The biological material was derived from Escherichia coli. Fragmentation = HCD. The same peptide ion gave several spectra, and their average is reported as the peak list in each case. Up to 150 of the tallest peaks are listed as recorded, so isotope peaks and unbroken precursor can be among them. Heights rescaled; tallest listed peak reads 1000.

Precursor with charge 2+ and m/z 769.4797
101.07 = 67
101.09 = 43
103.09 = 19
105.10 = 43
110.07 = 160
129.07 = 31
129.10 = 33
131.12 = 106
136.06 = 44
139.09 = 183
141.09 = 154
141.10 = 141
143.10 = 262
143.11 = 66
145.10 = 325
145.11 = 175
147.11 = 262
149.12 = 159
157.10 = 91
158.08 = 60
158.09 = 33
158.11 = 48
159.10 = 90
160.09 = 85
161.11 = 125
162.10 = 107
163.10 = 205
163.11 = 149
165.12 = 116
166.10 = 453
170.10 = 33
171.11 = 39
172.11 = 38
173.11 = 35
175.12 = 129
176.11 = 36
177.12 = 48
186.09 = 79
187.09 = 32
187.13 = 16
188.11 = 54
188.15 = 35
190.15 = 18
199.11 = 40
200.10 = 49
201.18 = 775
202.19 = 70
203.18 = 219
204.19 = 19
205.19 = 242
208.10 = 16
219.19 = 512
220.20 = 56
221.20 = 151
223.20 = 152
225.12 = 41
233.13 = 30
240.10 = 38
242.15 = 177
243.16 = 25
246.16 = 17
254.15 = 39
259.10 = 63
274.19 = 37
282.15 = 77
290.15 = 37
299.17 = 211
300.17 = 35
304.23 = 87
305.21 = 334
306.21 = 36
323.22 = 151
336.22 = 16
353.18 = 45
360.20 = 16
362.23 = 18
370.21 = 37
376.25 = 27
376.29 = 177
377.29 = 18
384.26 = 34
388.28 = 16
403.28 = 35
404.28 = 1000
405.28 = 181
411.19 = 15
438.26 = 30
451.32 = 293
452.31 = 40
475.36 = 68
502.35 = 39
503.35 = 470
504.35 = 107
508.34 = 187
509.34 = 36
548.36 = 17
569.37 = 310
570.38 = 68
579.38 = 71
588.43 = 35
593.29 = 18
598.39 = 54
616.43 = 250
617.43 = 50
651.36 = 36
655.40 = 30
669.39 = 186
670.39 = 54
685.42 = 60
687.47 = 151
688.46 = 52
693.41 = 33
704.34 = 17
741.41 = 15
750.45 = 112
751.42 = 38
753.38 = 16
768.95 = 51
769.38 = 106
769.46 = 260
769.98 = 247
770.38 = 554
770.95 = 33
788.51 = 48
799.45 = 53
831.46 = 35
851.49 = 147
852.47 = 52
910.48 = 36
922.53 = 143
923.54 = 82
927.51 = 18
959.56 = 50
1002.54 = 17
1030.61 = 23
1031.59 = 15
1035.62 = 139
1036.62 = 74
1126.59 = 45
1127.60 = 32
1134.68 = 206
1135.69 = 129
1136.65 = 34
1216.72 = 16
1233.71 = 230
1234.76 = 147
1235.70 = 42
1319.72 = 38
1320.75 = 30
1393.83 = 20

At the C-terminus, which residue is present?
Lysine [K].

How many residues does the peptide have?
Length: 10 residues.

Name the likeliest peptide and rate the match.
1. (itraq8)-VVLATGNAGK(itraq8)	very high, 99%

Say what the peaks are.
- 305.21: intact tag
- 306.21: intact tag 13C
- 376.29: a1
- 377.29: a1 13C
- 404.28: b1
- 405.28: b1 13C
- 451.32: y1
- 452.31: y1 13C
- 475.36: a2
- 503.35: b2
- 504.35: b2 13C
- 508.34: y2
- 509.34: y2 13C
- 579.38: y3
- 588.43: a3
- 616.43: b3
- 617.43: b3 13C
- 687.47: b4
- 693.41: y4
- 750.45: y5
- 788.51: b5
- 851.49: y6
- 922.53: y7
- 923.54: y7 13C
- 1030.61: b8
- 1035.62: y8
- 1036.62: y8 13C
- 1134.68: y9
- 1135.69: y9 13C

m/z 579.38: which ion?
The ion observed at m/z 579.38 is y3. It represents the last 3 residues (AGK), charge 1+.

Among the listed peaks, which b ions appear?
b1, b2, b3, b4, b5 and b8.